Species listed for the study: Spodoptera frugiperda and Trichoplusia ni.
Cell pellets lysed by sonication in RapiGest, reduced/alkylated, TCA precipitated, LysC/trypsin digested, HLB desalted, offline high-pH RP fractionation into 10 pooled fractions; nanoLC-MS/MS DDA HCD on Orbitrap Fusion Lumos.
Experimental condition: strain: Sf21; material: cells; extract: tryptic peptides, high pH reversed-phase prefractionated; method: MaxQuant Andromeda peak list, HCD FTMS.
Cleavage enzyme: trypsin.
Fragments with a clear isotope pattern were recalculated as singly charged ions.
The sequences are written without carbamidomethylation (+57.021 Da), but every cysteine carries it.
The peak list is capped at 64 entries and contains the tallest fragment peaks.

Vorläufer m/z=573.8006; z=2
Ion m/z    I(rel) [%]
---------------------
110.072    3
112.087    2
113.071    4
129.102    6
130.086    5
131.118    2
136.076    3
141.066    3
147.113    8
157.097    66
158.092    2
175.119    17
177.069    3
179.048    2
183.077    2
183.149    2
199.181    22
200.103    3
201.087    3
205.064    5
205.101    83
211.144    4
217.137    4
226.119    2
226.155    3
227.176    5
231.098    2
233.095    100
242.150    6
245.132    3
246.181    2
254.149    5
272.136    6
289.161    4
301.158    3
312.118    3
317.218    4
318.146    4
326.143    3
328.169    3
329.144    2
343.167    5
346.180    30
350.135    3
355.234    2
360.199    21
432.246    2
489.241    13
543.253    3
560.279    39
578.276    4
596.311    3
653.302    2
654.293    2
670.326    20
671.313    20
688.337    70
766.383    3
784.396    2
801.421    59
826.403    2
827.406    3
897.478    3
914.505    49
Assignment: TMLIQAEANR
P(correct): 99%
Molecular formula: C47H83N15O16S; Calculated monoisotopic mass: 1145.5863 Da; Precursor mass error: +0.3 ppm; Order taken from the database: T1-M2
Annotation: 112.087 (immonium R-NH3) | 158.092 (y1-NH3) | 175.119 (y1) | 183.077 (int. AE-H2O) | 199.181 (int. LI-CO) | 200.103 (int. QA) | 201.087 (int. AE) | 205.101 (a2) | 217.137 (int. ML-CO) | 227.176 (int. LI) | 233.095 (b2) | 242.150 (int. IQ) | 245.132 (int. ML) | 272.136 (y2-NH3) | 289.161 (y2) | 328.169 (b3-H2O) | 329.144 (int. QAE) | 346.180 (b3) | 355.234 (int. LIQ) | 360.199 (y3) | 489.241 (y4) | 543.253 (y5-NH3) | 560.279 (y5) | 670.326 (y6-H2O) | 671.313 (y6-NH3) | 688.337 (y6) | 784.396 (y7-NH3) | 801.421 (y7) | 897.478 (y8-NH3) | 914.505 (y8)